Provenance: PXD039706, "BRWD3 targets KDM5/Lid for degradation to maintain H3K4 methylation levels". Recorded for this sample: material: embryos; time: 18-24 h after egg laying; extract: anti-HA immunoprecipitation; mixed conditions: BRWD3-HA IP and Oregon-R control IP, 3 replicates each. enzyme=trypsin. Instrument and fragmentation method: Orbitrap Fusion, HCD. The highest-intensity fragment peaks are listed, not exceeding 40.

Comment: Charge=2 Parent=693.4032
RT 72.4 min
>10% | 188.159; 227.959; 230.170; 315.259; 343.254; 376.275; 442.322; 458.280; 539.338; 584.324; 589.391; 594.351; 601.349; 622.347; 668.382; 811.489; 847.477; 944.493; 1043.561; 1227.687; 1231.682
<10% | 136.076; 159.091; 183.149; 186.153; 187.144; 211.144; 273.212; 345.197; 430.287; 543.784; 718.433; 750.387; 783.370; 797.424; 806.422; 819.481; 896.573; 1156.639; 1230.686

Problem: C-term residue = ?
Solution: Lysine, K.

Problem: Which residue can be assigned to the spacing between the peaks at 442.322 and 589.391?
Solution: The residue matching the gap of 147.069 is phenylalanine (F), residue mass 147.068.

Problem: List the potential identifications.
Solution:
#1 [TMT6plex]-LVFEEYK[TMT6plex]: 90%

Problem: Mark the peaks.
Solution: 230.17: tag ion, 343.25: b1, 376.28: y1, 442.32: b2, 315.26: a1, 944.49: y5, 1043.56: y6, 539.34: y2, 668.38: y3, 847.48: b5, 589.39: b3, 136.08: Y immonium, 718.43: b4, 797.42: y4, 819.48: a5